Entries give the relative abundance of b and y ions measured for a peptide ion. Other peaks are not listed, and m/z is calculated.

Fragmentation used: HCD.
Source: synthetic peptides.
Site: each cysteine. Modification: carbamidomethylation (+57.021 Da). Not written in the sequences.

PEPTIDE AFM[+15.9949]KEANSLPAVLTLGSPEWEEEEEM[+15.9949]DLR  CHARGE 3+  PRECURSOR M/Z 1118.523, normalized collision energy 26
1008.4819;100 (b9), 1607.6530;97 (y12), 804.3301;96 (y12++),
638.3237;56 (b12++), 1751.7065;54 (y14), 588.7896;49 (b11++),
288.2030;38 (y2), 808.3505;35 (y6), 1066.4358;35 (y8),
1195.4783;31 (y9), 847.8461;28 (y13++), 937.3931;28 (y7),
1275.6401;28 (b12), 1381.5576;27 (y10), 745.3896;25 (b14++),
694.8658;23 (b13++), 1176.5718;23 (b11), 1694.6851;22 (y13),
679.3079;18 (y5), 175.1190;16 (y1), 550.2654;14 (y4),
553.2710;12 (b10++), 694.3229;12 (b6), 1388.7242;12 (b13),
403.2299;11 (y3), 504.7446;11 (b9++), 830.4424;11 (b16++),
1173.5439;11 (y20++), 895.3978;10 (b8), 1864.7905;10 (y15),
366.1482;9 (b3), 876.3569;9 (y14++), 623.2858;8 (b5),
1510.6002;8 (y11), 1746.9094;8 (b17), 983.4227;7 (y16++),
1489.7720;7 (b14), 932.8989;6 (y15++), 691.2825;5 (y10++),
873.9584;5 (b17++), 1965.8383;5 (y16), 494.2432;4 (b4),
801.9316;4 (b15++), 1602.8560;4 (b15), 219.1128;3 (b2),
448.2025;3 (b8++), 987.0060;3 (b19++), 1144.5670;2 (b21++),
1659.8774;2 (b16)

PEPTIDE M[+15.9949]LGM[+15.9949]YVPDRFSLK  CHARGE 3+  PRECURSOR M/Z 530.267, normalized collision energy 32
862.4781;100 (y7), 664.8370;62 (y11++), 431.7427;47 (y7++),
147.1128;34 (y1), 261.1267;34 (b2), 481.2769;18 (y8++),
562.8086;14 (y9++), 636.3263;14 (y10++), 721.3790;14 (y12++),
260.1969;13 (y2), 1124.6099;10 (y9), 318.1482;9 (b3),
325.7029;9 (y5++), 465.1836;9 (b4), 650.3984;9 (y5),
961.5466;7 (y8), 628.2469;6 (b5), 765.4254;3 (y6),
347.2289;2 (y3), 494.2973;2 (y4)

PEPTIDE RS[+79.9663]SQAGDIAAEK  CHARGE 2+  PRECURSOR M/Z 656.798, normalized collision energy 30
782.2829;100 (b7), 147.1128;79 (y1), 531.3137;65 (y5),
347.1925;64 (y3), 276.1554;59 (y2), 966.4041;54 (b9),
1166.4838;51 (b11), 483.7057;50 (b9++), 418.2296;47 (y4),
1037.4412;46 (b10), 895.3669;35 (b8), 448.1871;29 (b8++),
324.1068;27 (b2), 989.4898;19 (y10), 774.3992;15 (y8),
539.1973;12 (b4), 703.3621;11 (y7), 610.2345;10 (b5),
519.2242;7 (b10++), 391.6451;6 (b7++), 646.3406;5 (y6),
667.2559;5 (b6)

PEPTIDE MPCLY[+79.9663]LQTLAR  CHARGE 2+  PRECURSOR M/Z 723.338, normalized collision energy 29
657.8174;100 (y10++), 944.4601;27 (y7), 1217.5748;19 (y9),
1057.5442;18 (y8), 609.2911;17 (y9++), 701.4304;11 (y6),
389.1312;10 (b3), 460.2878;7 (y4), 588.3464;7 (y5),
1314.6276;7 (y10), 175.1190;5 (y1), 246.1561;4 (y2),
502.2152;4 (b4), 745.2449;4 (b5), 229.1005;3 (b2),
359.2401;3 (y3), 858.3290;2 (b6)

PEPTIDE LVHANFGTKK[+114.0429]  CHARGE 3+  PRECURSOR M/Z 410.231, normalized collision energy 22
508.7672;100 (y8++), 490.2984;54 (y3), 535.2987;30 (b5),
213.1598;28 (b2), 350.2187;28 (b3), 547.3198;25 (y4),
694.3882;12 (y5), 245.6528;9 (y3++), 261.1557;9 (y1),
268.1530;9 (b5++), 421.2558;9 (b4), 370.1979;8 (b7++),
341.6872;7 (b6++), 682.3671;7 (b6), 808.4312;6 (y6),
879.4683;6 (y7), 440.2378;5 (y7++), 347.6978;4 (y5++),
739.3886;4 (b7), 968.5312;4 (b9), 840.4363;3 (b8)